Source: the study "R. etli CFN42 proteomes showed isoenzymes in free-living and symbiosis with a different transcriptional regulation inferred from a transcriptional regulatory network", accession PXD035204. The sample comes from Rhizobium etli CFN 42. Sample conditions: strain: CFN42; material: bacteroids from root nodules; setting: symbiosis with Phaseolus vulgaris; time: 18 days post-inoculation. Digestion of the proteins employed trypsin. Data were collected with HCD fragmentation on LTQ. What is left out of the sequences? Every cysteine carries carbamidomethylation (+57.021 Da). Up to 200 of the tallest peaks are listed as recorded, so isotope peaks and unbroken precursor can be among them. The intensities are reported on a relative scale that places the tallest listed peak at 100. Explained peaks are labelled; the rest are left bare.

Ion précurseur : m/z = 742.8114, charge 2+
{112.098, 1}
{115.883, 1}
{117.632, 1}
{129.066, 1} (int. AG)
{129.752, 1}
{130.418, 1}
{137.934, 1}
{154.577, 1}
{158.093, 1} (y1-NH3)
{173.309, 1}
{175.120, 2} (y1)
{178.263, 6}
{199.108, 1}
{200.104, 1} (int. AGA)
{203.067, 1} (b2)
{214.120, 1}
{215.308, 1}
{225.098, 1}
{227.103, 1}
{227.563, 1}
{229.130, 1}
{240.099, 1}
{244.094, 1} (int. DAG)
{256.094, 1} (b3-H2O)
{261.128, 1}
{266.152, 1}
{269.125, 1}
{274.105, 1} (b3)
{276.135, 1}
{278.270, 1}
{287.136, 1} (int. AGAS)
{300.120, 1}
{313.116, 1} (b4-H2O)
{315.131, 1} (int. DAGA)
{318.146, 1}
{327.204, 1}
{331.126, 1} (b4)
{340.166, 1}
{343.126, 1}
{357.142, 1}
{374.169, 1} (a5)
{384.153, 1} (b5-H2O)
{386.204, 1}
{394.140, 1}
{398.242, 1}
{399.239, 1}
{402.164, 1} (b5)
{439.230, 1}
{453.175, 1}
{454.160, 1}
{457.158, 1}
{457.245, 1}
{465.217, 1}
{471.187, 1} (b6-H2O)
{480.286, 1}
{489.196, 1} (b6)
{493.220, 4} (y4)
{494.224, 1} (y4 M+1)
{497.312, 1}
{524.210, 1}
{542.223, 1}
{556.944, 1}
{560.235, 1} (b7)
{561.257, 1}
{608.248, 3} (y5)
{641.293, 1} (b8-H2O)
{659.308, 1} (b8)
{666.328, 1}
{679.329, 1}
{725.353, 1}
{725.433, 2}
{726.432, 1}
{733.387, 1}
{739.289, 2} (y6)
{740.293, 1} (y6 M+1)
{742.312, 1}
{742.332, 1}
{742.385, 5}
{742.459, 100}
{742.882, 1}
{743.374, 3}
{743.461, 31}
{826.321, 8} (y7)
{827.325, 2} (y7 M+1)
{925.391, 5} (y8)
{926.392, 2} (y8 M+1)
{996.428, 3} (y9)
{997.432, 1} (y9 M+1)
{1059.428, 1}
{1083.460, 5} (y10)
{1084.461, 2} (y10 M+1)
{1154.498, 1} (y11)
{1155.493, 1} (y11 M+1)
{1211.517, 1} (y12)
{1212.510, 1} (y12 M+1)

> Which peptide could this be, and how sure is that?
SDAGASAVSMN[Deamidated]GTCR
Probability correct: 0.99

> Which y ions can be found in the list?
y1, y4, y5, y6, y7, y8, y9, y10, y11 and y12.

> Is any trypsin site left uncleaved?
No.

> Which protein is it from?
Hypothetical conserved protein (RHE_PF00082, Q2JZL1), residues 82 to 96.

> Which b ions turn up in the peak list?
b2, b3, b4, b5, b6, b7 and b8.